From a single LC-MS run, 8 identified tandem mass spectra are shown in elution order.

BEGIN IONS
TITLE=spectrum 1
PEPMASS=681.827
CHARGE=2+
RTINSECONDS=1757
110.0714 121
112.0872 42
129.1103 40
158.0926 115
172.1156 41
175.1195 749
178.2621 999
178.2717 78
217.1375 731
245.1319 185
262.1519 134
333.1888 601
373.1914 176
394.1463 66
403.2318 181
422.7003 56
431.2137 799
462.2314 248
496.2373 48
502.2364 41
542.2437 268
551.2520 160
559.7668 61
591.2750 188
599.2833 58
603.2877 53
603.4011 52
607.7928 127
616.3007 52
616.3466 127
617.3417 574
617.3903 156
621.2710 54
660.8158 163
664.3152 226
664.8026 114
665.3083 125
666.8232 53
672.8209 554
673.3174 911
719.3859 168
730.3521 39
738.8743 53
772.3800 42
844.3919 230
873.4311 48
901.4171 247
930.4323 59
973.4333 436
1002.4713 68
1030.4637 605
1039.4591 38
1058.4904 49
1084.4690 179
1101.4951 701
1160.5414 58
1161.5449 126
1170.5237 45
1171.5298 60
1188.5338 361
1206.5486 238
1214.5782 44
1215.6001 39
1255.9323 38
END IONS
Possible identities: {"MLQENREEASR": 0.99}
Neutral mass: 1361.639 Da; Order not fixed by the main ion series: N5-R6
Fragment assignments: 175.1195 is y1, 262.1519 is y2, 333.1888 is y3, 462.2314 is y4, 591.2750 is y5, 431.2137 is y7^2, 559.7668 is y9^2, 616.3007 is y10^2, 245.1319 is b2, 373.1914 is b3, 502.2364 is b4, 772.3800 is b6, 901.4171 is b7, 1030.4637 is b8, 1101.4951 is b9, 551.2520 is b9^2, 1188.5338 is b10, 158.0926 is y1-17, 730.3521 is y6-17, 844.3919 is y7-17, 422.7003 is y7-17^2, 973.4333 is y8-17, 1214.5782 is y10-17, 607.7928 is y10-17^2, 1084.4690 is b9-17, 542.2437 is b9-18^2, 1170.5237 is b10-18, 217.1375 is a2, 873.4311 is a7, 1002.4713 is a8, 1160.5414 is a10, 672.8209 is precursor-18^2, 673.3174 is precursor-17^2, 112.0872 is imm. R-17, 1171.5298 is b10-18+i

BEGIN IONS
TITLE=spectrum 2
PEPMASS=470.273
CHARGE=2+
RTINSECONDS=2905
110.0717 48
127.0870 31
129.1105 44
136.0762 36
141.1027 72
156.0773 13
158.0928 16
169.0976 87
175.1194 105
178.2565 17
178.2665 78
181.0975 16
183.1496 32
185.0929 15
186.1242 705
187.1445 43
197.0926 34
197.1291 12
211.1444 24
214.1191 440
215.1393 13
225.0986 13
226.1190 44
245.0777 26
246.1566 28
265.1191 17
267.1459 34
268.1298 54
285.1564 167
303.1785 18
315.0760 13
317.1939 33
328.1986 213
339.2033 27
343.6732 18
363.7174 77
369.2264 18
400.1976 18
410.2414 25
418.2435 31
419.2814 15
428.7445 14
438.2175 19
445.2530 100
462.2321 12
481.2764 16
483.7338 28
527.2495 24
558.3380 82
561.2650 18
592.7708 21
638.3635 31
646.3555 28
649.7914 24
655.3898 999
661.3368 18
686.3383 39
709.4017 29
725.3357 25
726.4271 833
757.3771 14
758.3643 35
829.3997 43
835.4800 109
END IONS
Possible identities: {"NVAPLQAAR": 0.99}
Neutral mass: 938.531 Da; Order not fixed by the main ion series: N1-V2
Fragment assignments: 175.1194 is y1, 246.1566 is y2, 317.1939 is y3, 445.2530 is y4, 558.3380 is y5, 655.3898 is y6, 328.1986 is y6^2, 726.4271 is y7, 363.7174 is y7^2, 214.1191 is b2, 285.1564 is b3, 158.0928 is y1-17, 638.3635 is y6-17, 709.4017 is y7-17, 197.0926 is b2-17, 267.1459 is b3-18, 268.1298 is b3-17, 186.1242 is a2, 141.1027 is int. AP-28, 169.0976 is int. AP, 183.1496 is int. PL-28, 211.1444 is int. PL, 339.2033 is int. PLQ, 410.2414 is int. APLQ, 481.2764 is int. PLQAA

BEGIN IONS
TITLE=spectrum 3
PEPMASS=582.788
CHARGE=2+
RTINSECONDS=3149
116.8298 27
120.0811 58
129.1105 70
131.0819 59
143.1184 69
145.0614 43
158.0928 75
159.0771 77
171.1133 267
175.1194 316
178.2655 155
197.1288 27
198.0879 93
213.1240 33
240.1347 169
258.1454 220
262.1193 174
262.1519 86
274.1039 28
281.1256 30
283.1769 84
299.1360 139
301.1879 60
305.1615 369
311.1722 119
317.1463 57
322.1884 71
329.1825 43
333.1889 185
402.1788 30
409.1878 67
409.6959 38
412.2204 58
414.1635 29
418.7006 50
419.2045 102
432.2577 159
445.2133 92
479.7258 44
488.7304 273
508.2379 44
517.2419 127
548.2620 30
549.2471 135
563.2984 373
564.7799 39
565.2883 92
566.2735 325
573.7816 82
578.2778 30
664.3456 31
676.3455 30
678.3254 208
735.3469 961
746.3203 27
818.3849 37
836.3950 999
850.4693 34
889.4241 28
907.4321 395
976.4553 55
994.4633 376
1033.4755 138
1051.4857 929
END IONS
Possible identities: {"IGSATGDMVASR": 0.99}
Neutral mass: 1163.561 Da; Order not fixed by the main ion series: none
Fragment assignments: 175.1194 is y1, 262.1519 is y2, 333.1889 is y3, 432.2577 is y4, 563.2984 is y5, 678.3254 is y6, 735.3469 is y7, 836.3950 is y8, 418.7006 is y8^2, 907.4321 is y9, 994.4633 is y10, 1051.4857 is y11, 171.1133 is b2, 258.1454 is b3, 329.1825 is b4, 158.0928 is y1-17, 818.3849 is y8-18, 409.6959 is y8-18^2, 889.4241 is y9-18, 445.2133 is y9-18^2, 976.4553 is y10-18, 488.7304 is y10-18^2, 1033.4755 is y11-18, 517.2419 is y11-18^2, 240.1347 is b3-18, 311.1722 is b4-18, 412.2204 is b5-18, 143.1184 is a2, 301.1879 is a4, 573.7816 is precursor-18^2, 131.0819 is int. SA-28, 145.0614 is int. GS, 159.0771 is int. SA, 274.1039 is int. TGD, 317.1463 is int. GSAT

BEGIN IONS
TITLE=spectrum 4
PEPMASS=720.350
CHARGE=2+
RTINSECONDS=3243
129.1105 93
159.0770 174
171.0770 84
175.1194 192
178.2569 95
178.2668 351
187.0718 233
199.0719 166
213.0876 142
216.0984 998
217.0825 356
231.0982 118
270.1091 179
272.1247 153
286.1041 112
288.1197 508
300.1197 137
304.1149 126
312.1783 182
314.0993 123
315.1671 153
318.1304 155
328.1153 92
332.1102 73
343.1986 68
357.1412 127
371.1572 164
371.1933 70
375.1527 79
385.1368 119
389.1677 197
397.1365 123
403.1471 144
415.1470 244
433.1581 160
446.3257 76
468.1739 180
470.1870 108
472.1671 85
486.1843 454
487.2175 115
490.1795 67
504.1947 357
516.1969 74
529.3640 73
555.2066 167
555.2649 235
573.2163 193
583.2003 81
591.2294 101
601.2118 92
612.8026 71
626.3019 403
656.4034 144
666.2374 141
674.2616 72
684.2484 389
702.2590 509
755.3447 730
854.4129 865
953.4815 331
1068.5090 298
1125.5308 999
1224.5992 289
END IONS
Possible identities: {"TNVGDVVEAGGEHR": 0.99}
Neutral mass: 1438.685 Da; Order not fixed by the main ion series: T1-N2, G10-E12
Fragment assignments: 175.1194 is y1, 312.1783 is y2, 555.2649 is y5, 626.3019 is y6, 755.3447 is y7, 854.4129 is y8, 953.4815 is y9, 1068.5090 is y10, 1125.5308 is y11, 1224.5992 is y12, 612.8026 is y12^2, 216.0984 is b2, 315.1671 is b3, 487.2175 is b5, 199.0719 is b2-17, 470.1870 is b5-17, 159.0770 is int. GE-28, 187.0718 is int. GE, 272.1247 is int. VGD, 371.1933 is int. VGDV

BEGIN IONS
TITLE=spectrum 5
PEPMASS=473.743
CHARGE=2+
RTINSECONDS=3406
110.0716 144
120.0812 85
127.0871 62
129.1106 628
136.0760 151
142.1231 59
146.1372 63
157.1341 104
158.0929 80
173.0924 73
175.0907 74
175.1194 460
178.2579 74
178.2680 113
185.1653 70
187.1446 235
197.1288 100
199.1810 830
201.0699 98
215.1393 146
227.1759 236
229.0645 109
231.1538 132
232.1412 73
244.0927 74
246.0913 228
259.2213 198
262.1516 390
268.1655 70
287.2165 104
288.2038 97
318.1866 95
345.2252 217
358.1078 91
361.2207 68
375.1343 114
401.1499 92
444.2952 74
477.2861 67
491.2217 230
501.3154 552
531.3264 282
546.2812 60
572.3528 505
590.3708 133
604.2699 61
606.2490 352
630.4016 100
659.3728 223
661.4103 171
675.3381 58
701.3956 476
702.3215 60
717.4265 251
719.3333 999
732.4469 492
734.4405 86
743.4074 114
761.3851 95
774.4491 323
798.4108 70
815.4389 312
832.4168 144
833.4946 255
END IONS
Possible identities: {"MNEAGVLGR": 0.99}
Neutral mass: 945.471 Da; Order not fixed by the main ion series: none
Fragment assignments: 175.1194 is y1, 232.1412 is y2, 345.2252 is y3, 444.2952 is y4, 501.3154 is y5, 572.3528 is y6, 701.3956 is y7, 815.4389 is y8, 246.0913 is b2, 375.1343 is b3, 158.0929 is y1-17, 798.4108 is y8-17, 229.0645 is b2-17, 358.1078 is b3-17

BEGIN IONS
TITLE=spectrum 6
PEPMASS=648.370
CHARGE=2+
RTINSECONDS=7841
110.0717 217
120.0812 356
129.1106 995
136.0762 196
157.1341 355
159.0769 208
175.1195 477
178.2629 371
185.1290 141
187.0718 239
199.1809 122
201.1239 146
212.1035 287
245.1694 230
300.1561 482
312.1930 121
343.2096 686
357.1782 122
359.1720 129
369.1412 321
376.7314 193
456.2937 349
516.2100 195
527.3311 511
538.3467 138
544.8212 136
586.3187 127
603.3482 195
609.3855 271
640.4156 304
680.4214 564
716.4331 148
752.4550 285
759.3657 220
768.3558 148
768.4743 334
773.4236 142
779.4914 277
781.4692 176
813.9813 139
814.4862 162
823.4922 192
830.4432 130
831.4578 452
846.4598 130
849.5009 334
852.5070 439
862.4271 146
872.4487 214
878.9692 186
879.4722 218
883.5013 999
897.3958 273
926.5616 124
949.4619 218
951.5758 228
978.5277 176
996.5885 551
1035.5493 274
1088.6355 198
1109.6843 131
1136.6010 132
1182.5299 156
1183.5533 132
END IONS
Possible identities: {"GEIIDQLALPAR": 0.99}
Neutral mass: 1294.725 Da; Order not fixed by the main ion series: G1-E2, P10-A11
Fragment assignments: 175.1195 is y1, 343.2096 is y3, 456.2937 is y4, 527.3311 is y5, 640.4156 is y6, 768.4743 is y7, 883.5013 is y8, 996.5885 is y9, 187.0718 is b2, 300.1561 is b3, 159.0769 is a2, 357.1782 is int. IDQ
Likely also present: SATGFDIDIVTR (2+), giving 603.3482 is y5, 716.4331 is y6, 831.4578 is y7, 978.5277 is y8, 1035.5493 is y9, 1136.6010 is y10

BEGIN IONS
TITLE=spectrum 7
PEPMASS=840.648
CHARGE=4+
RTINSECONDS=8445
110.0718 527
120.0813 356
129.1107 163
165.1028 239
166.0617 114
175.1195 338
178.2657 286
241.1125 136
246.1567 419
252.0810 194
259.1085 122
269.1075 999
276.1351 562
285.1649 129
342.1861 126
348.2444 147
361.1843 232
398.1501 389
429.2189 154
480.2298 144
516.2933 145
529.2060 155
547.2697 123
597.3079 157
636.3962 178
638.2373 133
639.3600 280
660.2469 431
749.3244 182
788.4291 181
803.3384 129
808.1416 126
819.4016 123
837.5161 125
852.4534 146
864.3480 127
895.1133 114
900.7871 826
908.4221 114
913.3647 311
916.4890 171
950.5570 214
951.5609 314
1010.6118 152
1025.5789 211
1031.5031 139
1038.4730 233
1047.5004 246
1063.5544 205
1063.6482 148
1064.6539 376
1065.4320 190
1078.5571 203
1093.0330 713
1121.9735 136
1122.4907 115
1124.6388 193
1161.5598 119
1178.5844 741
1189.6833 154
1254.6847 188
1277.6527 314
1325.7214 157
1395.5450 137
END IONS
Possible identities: {"MHEFDPPLAHPGEADLTSHVDFQQLAETAR": 0.90}
Neutral mass: 3358.563 Da; Order not fixed by the main ion series: M1-H2, F4-D5, P6-A9, P11-H19, Q24-T28
Fragment assignments: 175.1195 is y1, 246.1567 is y2, 788.4291 is y7, 916.4890 is y8, 1063.5544 is y9, 1178.5844 is y10, 1277.6527 is y11, 1093.0330 is y20^2, 1161.5598 is y21^2, 900.7871 is y25^3, 269.1075 is b2, 398.1501 is b3, 660.2469 is b5, 1038.4730 is b9, 165.1028 is y3-18^2, 241.1125 is a2, 276.1351 is int. FQ, 516.2933 is int. PPLAH, 529.2060 is int. HEFD, 110.0718 is imm. H, 120.0813 is imm. F

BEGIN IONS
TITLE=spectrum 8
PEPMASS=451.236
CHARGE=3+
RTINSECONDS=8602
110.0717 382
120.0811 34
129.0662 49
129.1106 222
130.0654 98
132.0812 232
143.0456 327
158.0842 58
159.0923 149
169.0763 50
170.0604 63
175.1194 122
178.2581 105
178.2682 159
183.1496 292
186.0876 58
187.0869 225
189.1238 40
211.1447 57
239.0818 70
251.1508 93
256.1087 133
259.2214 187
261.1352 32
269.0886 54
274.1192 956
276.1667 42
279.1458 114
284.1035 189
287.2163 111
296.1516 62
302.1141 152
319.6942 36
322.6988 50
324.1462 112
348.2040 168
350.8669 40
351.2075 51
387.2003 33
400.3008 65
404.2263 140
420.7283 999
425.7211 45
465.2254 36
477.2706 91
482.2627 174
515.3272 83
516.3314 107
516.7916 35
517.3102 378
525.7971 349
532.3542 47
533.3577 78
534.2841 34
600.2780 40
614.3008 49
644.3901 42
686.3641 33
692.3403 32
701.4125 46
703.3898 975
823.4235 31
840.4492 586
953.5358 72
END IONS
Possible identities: {"DWPIHWLQTR": 0.99}
Neutral mass: 1350.686 Da; Order not fixed by the main ion series: D1-W2
Fragment assignments: 175.1194 is y1, 276.1667 is y2, 404.2263 is y3, 517.3102 is y4, 703.3898 is y5, 840.4492 is y6, 420.7283 is y6^2, 953.5358 is y7, 477.2706 is y7^2, 525.7971 is y8^2, 350.8669 is y8^3, 302.1141 is b2, 387.2003 is y3-17, 686.3641 is y5-17, 823.4235 is y6-17, 516.7916 is y8-18^2, 284.1035 is b2-18, 274.1192 is a2, 183.1496 is int. PI-28, 211.1447 is int. PI, 251.1508 is int. IH, 296.1516 is int. HW-28, 324.1462 is int. HW, 348.2040 is int. PIH, 534.2841 is int. WPIH, 110.0717 is imm. H, 159.0923 is imm. W

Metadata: The sample material stems from Rhizobium etli CFN 42. Sample details: strain: CFN42; material: free-living cells; setting: free-living culture; time: 6 h growth; medium: minimal medium with ammonium chloride and succinate. Proteolysis: trypsin. Instrument: LTQ; fragmentation: HCD.